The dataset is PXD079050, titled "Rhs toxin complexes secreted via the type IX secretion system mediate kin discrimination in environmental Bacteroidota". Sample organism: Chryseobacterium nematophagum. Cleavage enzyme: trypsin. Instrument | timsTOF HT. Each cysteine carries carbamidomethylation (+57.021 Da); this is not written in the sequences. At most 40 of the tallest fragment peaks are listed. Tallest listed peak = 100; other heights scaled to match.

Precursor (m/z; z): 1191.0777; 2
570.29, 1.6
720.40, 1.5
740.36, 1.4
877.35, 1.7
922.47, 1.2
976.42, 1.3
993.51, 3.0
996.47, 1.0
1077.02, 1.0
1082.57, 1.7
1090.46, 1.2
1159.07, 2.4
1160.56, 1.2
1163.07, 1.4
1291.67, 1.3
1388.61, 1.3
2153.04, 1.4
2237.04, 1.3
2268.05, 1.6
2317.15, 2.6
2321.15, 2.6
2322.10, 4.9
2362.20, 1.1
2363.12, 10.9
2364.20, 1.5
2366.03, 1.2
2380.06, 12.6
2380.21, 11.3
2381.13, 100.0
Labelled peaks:
- y(6), 720.40
- y(8), 922.47
- y(9), 993.51
- y(13), 1291.67
- y(21), 2153.04
- y(21)++, 1077.02
- y(22), 2268.05
- b(6), 570.29
- b(8), 877.35
- b(9), 976.42
- b(10), 1090.46
- b(14), 1388.61
- prec-CH4SO++, 1159.07
- prec, 2381.13
Candidate: LDGNVACM[Oxidation]VNGAGLAMATMDIIK
Est. probability: 0.90
Lower-ranked matches: none
Monoisotopic mass: 2380.1259 Da
Precursor error: +6.3 ppm
Share of listed intensity explained: 68%
Backbone bonds with an ion: 9 of 22
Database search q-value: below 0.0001
Protein: Succinate--CoA ligase [ADP-forming] subunit beta (sucC, A0A3M7L5H1)
Order not shown by the fragments: G3-A6, C7-M8, G11-L14, M16-A17, T18-K23